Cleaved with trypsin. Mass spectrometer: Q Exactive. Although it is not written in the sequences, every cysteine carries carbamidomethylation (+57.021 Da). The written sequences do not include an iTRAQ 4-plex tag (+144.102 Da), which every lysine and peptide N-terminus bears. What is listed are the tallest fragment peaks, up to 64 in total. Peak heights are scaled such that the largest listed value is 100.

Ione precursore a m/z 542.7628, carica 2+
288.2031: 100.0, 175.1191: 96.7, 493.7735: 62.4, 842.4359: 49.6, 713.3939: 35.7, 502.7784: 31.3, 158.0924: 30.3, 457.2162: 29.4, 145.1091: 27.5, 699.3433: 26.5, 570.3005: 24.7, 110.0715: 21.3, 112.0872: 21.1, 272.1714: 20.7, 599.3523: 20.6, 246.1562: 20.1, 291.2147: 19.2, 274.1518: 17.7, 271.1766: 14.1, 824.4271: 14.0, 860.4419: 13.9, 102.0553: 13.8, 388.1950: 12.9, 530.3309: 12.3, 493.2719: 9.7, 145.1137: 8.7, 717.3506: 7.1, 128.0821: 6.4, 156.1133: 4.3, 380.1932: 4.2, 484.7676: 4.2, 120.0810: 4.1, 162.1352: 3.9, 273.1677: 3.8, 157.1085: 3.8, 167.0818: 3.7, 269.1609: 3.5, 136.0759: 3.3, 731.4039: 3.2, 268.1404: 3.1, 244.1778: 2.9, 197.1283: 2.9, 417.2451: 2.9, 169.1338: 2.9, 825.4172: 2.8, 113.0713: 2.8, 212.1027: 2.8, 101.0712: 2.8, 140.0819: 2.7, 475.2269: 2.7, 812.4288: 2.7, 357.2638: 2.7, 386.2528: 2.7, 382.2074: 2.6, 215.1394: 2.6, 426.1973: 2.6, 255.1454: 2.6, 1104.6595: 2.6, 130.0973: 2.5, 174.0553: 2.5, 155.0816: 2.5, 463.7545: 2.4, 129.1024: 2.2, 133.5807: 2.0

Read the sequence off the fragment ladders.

The neutral mass calculated from the precursor m/z 542.7628 and charge 2+ is 1083.511 Da.

The y series goes from the C-terminus, and its starting value is water plus a proton (19.018):
y1 175.1191: +156.1013 = R
y2 288.2031: +113.0840 = L/I
y3 417.2451: +129.0420 = E
y4 530.3309: +113.0858 = L/I
How far from the last y ion to MH+? 554.19 = an open gap

b ladder, starting at 1.007 for a proton, read from the N-terminus:
b1 274.1518: +273.1445 = E with the terminal +144.10
b2 388.1950: +114.0432 = N

Joining the ladders at b 388.1950 and y 530.3309: 167.00 = S(+79.97)

Result: ENS[Phospho]IELR, 1083.508 Da (calculated). The masses do not tell L from I, so that choice is not read from the ladders.

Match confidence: probable, 95%
Matched peaks: 102.0553 (imm(E)), 112.0872 (imm(R-NH3)), 145.1091 (cleaved tag), 157.1085 (y1-H2O+), 158.0924 (y1-NH3+), 175.1191 (y1+), 246.1562 (a1+), 271.1766 (y2-NH3+), 274.1518 (b1+), 288.2031 (y2+), 388.1950 (b2+), 417.2451 (y3+), 457.2162 (b3-H3PO4+), 493.7735 (precursor-H3PO4++), 530.3309 (y4+), 570.3005 (b4-H3PO4+), 599.3523 (y5-H3PO4+), 699.3433 (b5-H3PO4+), 713.3939 (y6-H3PO4+), 812.4288 (b6-H3PO4+)